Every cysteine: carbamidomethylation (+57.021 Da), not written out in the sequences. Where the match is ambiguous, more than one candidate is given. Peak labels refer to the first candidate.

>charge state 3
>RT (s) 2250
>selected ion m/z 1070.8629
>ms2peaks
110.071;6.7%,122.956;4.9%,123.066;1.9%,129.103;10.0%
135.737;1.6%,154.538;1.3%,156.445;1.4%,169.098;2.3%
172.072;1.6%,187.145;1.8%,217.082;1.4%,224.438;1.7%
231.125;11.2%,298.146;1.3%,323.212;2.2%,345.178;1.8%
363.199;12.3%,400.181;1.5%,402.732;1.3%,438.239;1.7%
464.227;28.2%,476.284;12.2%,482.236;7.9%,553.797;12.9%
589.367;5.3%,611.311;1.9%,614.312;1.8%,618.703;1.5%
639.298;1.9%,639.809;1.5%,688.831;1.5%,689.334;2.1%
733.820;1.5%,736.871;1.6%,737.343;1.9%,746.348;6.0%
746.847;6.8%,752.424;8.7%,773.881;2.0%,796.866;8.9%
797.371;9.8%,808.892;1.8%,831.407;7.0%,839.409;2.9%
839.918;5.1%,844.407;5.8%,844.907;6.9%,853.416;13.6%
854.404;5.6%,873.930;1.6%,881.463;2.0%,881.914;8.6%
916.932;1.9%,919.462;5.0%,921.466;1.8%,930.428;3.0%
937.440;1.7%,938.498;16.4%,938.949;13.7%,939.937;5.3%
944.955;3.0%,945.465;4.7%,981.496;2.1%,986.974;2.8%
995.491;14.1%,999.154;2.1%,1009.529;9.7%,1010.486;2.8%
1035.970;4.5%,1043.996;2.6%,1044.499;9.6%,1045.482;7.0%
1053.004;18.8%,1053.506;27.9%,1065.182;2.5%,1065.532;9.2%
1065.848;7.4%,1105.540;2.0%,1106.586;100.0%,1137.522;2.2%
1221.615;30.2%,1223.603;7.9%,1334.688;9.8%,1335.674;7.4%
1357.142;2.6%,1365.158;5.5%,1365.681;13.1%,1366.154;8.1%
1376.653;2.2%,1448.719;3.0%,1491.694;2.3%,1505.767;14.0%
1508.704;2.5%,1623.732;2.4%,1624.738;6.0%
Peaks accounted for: 363.199 y3+ | 476.284 y4+ | 589.367 y5+ | 752.424 y6+ | 881.463 y7+ | 938.498 y8+ | 1009.529 y9+ | 1106.586 y10+ | 553.797 y10++ | 1221.615 y11+ | 611.311 y11++ | 1334.688 y12+ | 1448.719 y13+ | 1505.767 y14+ | 1053.506 y20++ | 1365.158 y25++ | 217.082 b2+ | 345.178 b3+ | 482.236 b4+ | 919.462 b8+ | 1105.540 b9+ | 639.298 b11++ | 1376.653 b12+ | 688.831 b12++ | 1491.694 b13+ | 746.348 b13++ | 796.866 b14++ | 853.416 b15++ | 881.914 b16++ | 938.949 b17++ | 995.491 b18++ | 1053.004 b19++ | 921.466 y8-NH3+ | 464.227 b4-H2O+ | 737.343 b13-H2O++ | 844.407 b15-H2O++ | 844.907 b15-NH3++ | 930.428 b17-NH3++ | 986.974 b18-NH3++ | 1043.996 b19-H2O++ | 1044.499 b19-NH3++ | 1065.182 parent-NH3+++ | 169.098 internal-PA | 172.072 internal-GN | 400.181 internal-GNLD | 110.071 imm H | 689.334 b12++ M+1 | 746.847 b13++ M+1 | 797.371 b14++ M+1
Proposed peptide: TDKHPPKDWGDVDTLGNLDPAGEYIISTR (almost certain)
Mods: none | Elemental formula: C141H216N38O48 | Monoisotopic mass: 3209.5629 Da | Error: +1.2 ppm | Intensity explained: 73% | Cleavages seen: 21 of 28 | Precursor neutral mass: 3209.567 Da

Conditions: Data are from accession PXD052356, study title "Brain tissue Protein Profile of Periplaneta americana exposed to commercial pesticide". Material from Periplaneta americana was analysed. Proteolysis: trypsin. Acquired on Q Exactive with HCD.